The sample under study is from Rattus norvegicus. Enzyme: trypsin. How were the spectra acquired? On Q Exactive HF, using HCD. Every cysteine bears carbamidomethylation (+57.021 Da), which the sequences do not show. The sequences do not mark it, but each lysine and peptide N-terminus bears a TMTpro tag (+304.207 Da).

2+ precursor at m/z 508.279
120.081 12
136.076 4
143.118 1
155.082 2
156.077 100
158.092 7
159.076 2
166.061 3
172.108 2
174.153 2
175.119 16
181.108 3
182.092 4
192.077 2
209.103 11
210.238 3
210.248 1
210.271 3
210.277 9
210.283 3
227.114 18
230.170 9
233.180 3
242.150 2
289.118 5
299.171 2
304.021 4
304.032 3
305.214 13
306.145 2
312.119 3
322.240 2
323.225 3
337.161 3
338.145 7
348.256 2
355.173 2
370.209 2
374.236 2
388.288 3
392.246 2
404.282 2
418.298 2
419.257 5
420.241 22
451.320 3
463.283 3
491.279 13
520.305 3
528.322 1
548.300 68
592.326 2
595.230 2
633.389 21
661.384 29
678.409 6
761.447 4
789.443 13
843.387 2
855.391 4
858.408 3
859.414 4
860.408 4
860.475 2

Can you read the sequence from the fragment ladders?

Precursor m/z 508.279, charge 2+, neutral mass 1014.543 Da.

y series read C-terminus first; origin at water plus a proton (19.018):
y1 156.077: +137.059 = H
y2 227.114: +71.037 = A
y3 355.173: +128.059 = Q
Last y -> MH+ (whole peptide): 660.38 = residues not identified by this step

b fragments, read from the N-terminus, starting with one proton (1.007):
b1 420.241: +419.234 = D with the terminal +304.21
b2 491.279: +71.038 = A
b3 548.300: +57.021 = G
b4 661.384: +113.084 = L/I
b5 789.443: +128.059 = Q
b6 860.475: +71.032 = A
Spacing between the final b ion and MH+ minus water: 137.07 = H

Matched to DAGLQAH, 1014.542 Da calc. These steps cannot tell L from I.

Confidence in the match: confident
Fragment matches: 156.077 [y1], 209.103 [y2-H2O], 227.114 [y2], 242.150 [internal-LQ], 299.171 [internal-GLQ], 305.214 [intact tag], 337.161 [y3-H2O], 338.145 [y3-NH3], 355.173 [y3], 370.209 [internal-AGLQ], 392.246 [a1], 420.241 [b1], 463.283 [a2], 491.279 [b2], 520.305 [a3], 548.300 [b3], 633.389 [a4], 661.384 [b4], 761.447 [a5], 789.443 [b5], 860.475 [b6]